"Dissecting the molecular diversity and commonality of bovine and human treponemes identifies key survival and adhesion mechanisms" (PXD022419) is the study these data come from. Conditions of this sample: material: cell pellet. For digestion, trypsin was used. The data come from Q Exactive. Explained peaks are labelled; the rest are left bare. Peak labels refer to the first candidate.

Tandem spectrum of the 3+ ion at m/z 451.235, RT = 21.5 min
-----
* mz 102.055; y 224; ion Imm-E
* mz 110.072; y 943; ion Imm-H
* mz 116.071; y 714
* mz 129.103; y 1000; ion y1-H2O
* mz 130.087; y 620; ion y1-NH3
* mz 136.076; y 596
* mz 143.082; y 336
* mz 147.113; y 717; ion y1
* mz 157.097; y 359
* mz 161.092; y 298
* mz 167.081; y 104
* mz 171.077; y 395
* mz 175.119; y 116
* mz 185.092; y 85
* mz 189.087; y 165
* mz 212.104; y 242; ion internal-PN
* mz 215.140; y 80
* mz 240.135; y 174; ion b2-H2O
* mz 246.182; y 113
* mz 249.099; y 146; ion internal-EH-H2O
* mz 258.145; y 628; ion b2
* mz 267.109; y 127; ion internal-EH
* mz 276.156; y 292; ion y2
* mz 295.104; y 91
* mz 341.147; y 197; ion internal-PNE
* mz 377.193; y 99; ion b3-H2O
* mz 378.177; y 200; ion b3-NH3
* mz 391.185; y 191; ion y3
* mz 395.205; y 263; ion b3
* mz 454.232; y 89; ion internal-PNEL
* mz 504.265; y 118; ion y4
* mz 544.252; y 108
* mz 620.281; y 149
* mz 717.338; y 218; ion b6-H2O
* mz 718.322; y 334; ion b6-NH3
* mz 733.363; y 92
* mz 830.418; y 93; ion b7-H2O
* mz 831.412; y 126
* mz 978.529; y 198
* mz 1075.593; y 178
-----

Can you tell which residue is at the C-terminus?
Lysine [K].

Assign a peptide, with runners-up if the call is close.
KEHPNELLDEK (near certain)

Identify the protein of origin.
Inosine-5'-monophosphate dehydrogenase (HMPREF9195_00838, A0AA87TFB7, Treponema medium), residues 219 to 229.

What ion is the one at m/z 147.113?
The m/z 147.113 peak is y1, meaning the last residue (K), charge 1+.

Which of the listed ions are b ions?
b2 and b3.

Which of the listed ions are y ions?
y1, y2, y3 and y4.